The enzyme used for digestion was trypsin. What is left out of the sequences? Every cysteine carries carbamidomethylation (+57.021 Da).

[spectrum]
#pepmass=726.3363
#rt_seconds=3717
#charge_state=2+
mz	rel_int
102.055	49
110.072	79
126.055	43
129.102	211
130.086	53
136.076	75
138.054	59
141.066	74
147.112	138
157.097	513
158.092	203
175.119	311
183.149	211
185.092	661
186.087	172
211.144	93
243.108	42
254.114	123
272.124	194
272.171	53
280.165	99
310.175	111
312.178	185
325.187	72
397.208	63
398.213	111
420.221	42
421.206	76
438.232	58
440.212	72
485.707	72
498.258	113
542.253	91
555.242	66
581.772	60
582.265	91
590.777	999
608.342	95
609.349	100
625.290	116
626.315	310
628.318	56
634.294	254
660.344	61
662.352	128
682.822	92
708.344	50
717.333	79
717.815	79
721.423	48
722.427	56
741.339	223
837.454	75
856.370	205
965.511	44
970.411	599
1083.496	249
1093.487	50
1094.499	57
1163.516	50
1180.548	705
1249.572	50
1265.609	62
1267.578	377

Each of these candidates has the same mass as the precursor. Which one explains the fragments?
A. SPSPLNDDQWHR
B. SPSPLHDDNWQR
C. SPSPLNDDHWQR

A, that is, SPSPLNDDQWHR.

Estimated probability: 0.99
Fragment assignments:
- 175.12: y1
- 312.18: y2
- 498.26: y3
- 626.32: y4
- 741.34: y5
- 856.37: y6
- 970.41: y7
- 485.71: y7²⁺
- 1083.50: y8
- 542.25: y8²⁺
- 1180.55: y9
- 590.78: y9²⁺
- 1267.58: y10
- 634.29: y10²⁺
- 682.82: y11²⁺
- 185.09: b2
- 272.12: b3
- 158.09: y1-NH3
- 1163.52: y9-NH3
- 581.77: y9-H2O²⁺
- 582.27: y9-NH3²⁺
- 1249.57: y10-H2O
- 625.29: y10-H2O²⁺
- 254.11: b3-H2O
- 157.10: a2
- 717.33: precursor-H2O²⁺
- 183.15: int PL-CO
- 211.14: int PL
- 325.19: int PLN
- 440.21: int PLND
- 555.24: int PLNDD
- 110.07: imm. H
Probably co-isolated: NAGNEQDLGIQYK, charge 2, m/z 725.35; its peaks: y1 147.11, b2 186.09, b3 243.11, y2 310.18, y3 438.23, y5 608.34, y6 721.42